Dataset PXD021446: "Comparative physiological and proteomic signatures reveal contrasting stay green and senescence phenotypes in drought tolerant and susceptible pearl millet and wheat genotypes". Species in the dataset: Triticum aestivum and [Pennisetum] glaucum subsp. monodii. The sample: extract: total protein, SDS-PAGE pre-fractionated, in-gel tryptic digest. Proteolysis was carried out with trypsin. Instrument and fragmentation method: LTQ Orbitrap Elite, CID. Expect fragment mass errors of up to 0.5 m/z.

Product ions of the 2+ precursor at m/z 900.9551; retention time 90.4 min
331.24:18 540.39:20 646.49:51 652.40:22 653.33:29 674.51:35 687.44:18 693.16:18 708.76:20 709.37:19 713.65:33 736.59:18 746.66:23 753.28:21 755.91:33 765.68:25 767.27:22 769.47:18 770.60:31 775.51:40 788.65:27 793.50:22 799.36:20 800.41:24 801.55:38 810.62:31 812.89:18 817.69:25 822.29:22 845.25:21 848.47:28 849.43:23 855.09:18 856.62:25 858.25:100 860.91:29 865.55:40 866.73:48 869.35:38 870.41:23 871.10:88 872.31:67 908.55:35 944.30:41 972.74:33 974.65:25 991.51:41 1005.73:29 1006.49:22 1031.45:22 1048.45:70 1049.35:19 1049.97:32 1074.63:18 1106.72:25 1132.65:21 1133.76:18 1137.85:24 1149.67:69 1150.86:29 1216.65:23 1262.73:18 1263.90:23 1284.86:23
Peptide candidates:
- DIFYLTGSSK[Carbamyl]EQLEK [0.90]
PTMs: carbamylation on K10
Theoretical neutral mass: 1799.8941 Da
Matched intensity: 28%
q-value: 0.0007
Ion assignments:
m/z 646.49: y5
m/z 817.69: y6
m/z 991.51: y8
m/z 1048.45: y9
m/z 1149.67: y10
m/z 1262.73: y11
m/z 713.65: y12 2+
m/z 652.40: b5
m/z 753.28: b6
m/z 810.62: b7
m/z 1284.86: b11
m/z 800.41: y6-NH3
m/z 974.65: y8-NH3
m/z 1132.65: y10-NH3
m/z 1049.35: y9 M+1
m/z 1133.76: y10-NH3 M+1
m/z 1150.86: y10 M+1